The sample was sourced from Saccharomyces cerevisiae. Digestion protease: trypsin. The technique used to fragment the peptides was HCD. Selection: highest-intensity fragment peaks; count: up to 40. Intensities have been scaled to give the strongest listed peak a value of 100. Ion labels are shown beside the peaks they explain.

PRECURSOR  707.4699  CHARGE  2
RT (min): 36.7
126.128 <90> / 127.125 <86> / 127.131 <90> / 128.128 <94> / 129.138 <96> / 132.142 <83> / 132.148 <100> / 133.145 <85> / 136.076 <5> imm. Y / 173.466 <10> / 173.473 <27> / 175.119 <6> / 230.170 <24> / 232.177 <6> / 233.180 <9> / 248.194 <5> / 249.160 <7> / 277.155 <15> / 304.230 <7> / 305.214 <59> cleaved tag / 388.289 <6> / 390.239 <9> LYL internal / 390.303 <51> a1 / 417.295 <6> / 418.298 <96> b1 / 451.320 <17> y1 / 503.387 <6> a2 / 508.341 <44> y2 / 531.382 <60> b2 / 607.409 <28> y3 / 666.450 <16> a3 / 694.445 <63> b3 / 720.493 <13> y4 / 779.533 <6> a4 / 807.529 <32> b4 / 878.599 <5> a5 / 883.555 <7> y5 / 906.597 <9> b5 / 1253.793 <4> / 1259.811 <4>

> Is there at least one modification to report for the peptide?
Yes, the peptide carries an iTRAQ 8-plex tag on the N-terminus and an iTRAQ 8-plex tag on K7.

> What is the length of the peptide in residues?
7 residues long.

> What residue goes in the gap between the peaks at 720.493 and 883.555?
Between the peaks lies a gap of 163.062, matching tyrosine (Y), for which the residue mass is 163.063.

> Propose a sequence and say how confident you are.
- [iTRAQ8plex]-ILYLVGK[iTRAQ8plex] - 0.99

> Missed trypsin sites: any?
No site was missed.

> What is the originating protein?
Coronin-like protein (CRN1, Q06440), residues 289 to 295.

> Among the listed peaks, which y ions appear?
y1, y2, y3, y4 and y5.